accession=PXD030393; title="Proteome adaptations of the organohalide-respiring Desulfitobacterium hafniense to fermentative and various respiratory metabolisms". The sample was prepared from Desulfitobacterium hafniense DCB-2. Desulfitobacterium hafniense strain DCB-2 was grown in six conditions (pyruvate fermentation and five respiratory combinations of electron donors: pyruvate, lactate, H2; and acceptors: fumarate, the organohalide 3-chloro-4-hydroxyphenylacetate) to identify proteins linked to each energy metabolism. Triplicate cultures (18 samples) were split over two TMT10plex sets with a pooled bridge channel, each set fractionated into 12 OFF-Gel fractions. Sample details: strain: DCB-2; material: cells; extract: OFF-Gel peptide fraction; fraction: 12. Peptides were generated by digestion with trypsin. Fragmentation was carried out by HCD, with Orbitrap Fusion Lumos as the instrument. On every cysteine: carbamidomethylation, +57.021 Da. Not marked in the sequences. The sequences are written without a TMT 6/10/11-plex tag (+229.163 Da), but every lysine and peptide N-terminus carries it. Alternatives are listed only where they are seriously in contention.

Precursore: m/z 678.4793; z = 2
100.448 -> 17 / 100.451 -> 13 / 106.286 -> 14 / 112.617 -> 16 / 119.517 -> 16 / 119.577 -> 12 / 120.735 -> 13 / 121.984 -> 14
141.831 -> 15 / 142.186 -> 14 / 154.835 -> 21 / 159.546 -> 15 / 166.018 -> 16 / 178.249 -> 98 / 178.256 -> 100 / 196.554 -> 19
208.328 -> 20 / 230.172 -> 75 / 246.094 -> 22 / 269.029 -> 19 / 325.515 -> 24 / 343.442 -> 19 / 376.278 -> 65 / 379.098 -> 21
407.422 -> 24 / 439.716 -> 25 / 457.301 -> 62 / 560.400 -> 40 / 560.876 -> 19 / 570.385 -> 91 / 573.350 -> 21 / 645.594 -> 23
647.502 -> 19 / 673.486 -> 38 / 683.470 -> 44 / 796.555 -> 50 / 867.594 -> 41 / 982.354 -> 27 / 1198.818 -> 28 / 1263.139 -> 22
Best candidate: GGLLILAIK, probability 0.99
Elemental formula: C59[13C]8H120N12[15N]2O14; Monoisotopic mass: 1354.9318 Da; Precursor mass error: +9.1 ppm; Cleavages seen: 6 of 8; Protein match: histidine kinase (Dhaf_3688, B8FR17); Stretches of unproven order: G1-L3
Identified fragments: 376.278 is y1; 560.400 is y3; 673.486 is y4; 457.301 is b3; 570.385 is b4; 683.470 is b5; 796.555 is b6; 867.594 is b7; 230.172 is intact tag